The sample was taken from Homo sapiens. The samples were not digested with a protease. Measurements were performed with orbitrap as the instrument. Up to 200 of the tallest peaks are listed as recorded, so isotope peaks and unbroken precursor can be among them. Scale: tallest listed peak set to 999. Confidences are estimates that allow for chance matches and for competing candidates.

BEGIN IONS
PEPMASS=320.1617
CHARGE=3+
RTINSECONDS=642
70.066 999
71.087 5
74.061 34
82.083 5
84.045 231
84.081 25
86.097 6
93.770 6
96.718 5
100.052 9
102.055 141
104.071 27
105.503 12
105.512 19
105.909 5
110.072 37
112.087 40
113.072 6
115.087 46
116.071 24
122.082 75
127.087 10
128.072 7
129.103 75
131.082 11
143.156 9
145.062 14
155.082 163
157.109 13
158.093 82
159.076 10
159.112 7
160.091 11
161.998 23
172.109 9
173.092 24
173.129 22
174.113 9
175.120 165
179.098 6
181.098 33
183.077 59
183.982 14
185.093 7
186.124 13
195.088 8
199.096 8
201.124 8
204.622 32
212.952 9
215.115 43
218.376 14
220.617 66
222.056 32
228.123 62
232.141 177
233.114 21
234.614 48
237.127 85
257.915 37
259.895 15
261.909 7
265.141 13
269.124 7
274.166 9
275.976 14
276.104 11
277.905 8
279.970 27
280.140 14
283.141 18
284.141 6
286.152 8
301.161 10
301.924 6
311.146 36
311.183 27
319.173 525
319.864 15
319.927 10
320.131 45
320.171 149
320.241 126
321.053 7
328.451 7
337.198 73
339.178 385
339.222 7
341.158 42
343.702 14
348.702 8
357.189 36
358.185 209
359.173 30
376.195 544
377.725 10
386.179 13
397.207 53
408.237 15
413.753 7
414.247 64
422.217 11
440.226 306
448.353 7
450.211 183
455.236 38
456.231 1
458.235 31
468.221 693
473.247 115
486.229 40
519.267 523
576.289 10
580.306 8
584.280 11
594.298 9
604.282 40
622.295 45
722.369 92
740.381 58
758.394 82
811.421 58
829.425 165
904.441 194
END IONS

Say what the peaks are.
y1 +R at 175.120 | y2 +G at 232.141 | y3++ +S at 160.091 | y4 +G at 376.195 | y5 +P at 473.247 | y5++ at 237.127 | y7 +RE at 758.394 | y8 +A at 829.425 | b3 +EAR at 357.189 | b3++ at 179.098 | b4 +E at 486.229 | y1-H2O at 157.109 | y1-NH3 at 158.093 | y2-NH3 at 215.115 | y3-H2O at 301.161 | y4-H2O at 358.185 | y4-NH3 at 359.173 | y5-H2O at 455.236 | y5-H2O++ at 228.123 | y6-H2O at 584.280 | y7-H2O at 740.381 | y8-H2O at 811.421 | b2-H2O at 183.077 | b3-H2O at 339.178 | b4-H2O at 468.221 | b4-H2O++ at 234.614 | b5-H2O++ at 283.141 | b6-H2O at 622.295 | a1 at 102.055 | a2 at 173.092 | a4 at 458.235 | internal PG-CO at 127.087 | internal GS at 145.062 | internal PG at 155.082 | internal RE at 286.152 | internal REPG at 440.226 | imm. P at 70.066 | imm. E-H2O at 84.045 | imm. R-NH3 at 112.087

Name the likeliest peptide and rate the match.
EAREPGSGR (99%)

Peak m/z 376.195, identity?
It is y4 at m/z 376.195: the last 4 residues (GSGR), charge 1+.